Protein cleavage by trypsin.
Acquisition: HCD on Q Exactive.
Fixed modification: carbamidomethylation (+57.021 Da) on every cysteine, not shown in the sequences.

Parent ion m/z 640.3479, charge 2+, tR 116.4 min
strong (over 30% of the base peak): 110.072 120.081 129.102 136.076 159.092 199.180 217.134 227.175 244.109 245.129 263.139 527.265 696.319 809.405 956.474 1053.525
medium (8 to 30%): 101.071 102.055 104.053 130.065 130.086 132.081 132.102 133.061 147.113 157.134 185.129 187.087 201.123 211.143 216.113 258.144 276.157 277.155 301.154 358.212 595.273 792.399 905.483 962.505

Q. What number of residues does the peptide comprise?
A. Its length is 11 residues.

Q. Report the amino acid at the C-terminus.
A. Lysine, symbol K.

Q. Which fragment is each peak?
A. 147.11 (y1), 276.16 (y2), 595.27 (y5), 696.32 (y6), 809.41 (y7), 956.47 (y8), 1053.53 (y9), 527.27 (y9++), 227.18 (b2), 129.10 (y1-H2O), 130.09 (y1-NH3), 258.14 (y2-H2O), 199.18 (a2), 211.14 (internal IP), 217.13 (internal PF-CO), 245.13 (internal PF), 358.21 (internal IPF), 102.06 (imm(E)), 120.08 (imm(F))

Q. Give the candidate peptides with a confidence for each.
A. IIPFLTFGDEK
How sure: confident, 99%